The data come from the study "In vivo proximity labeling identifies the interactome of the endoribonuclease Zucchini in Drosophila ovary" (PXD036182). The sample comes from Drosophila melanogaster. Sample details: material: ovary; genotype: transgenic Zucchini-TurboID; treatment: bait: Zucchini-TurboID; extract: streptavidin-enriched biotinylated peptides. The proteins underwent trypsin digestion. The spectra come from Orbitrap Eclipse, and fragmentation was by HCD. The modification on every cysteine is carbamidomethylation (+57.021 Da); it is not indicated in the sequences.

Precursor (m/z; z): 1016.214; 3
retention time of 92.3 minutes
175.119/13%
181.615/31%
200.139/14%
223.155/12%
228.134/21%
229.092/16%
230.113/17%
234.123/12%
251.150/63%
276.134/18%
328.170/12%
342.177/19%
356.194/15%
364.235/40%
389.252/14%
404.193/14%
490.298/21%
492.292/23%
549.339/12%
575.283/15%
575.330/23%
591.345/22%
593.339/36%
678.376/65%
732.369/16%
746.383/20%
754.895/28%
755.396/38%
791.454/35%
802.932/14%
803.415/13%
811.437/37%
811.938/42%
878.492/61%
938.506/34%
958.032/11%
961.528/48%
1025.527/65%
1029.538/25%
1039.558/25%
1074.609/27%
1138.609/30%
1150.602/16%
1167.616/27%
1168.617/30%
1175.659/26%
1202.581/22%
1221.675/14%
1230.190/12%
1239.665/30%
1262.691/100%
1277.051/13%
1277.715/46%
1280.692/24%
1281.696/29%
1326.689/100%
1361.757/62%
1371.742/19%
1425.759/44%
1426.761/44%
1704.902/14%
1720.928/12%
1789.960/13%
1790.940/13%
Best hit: LHIQTPTFTQINNLVSTIM(+15.99)SLSTTTLR, 0.99
Modifications: oxidation on M19
Molecular formula: C133H224N36O43S
Intensity explained: 81%
Protein: Tubulin gamma-2 chain (gammaTub37C, P42271)
Species: Drosophila melanogaster
Measured neutral mass: 3045.620 Da
Interpreted peaks: 175.119 y1 | 200.139 internal IN-CO | 223.155 a2 | 228.134 internal IN | 229.092 internal NN | 230.113 internal QT | 251.150 b2 | 342.177 internal INN | 356.194 internal QIN | 364.235 b3 | 389.252 y3 | 490.298 y4 | 492.292 b4 | 575.283 internal PTFTQ | 575.330 b5-H2O | 591.345 y5 | 593.339 b5 | 678.376 y6 | 746.383 b13-NH3(2+) | 754.895 b13(2+) | 755.396 b13(2+) M+1 | 802.932 b14-NH3(2+) | 811.437 b14(2+) | 811.938 b14(2+) M+1 | 878.492 y8 | 938.506 b8 | 961.528 y9-CH4SO | 1025.527 y9 | 1039.558 b9 | 1074.609 y10-CH4SO | 1138.609 y10 | 1167.616 b10 | 1168.617 b10 M+1 | 1175.659 y11-CH4SO | 1239.665 y11 | 1262.691 b11-H2O | 1280.692 b11 | 1281.696 b11 M+1 | 1326.689 y12 | 1361.757 y13-CH4SO | 1425.759 y13 | 1426.761 y13 M+1 | 1720.928 b15 | 1789.960 b16-H2O | 1790.940 b16-NH3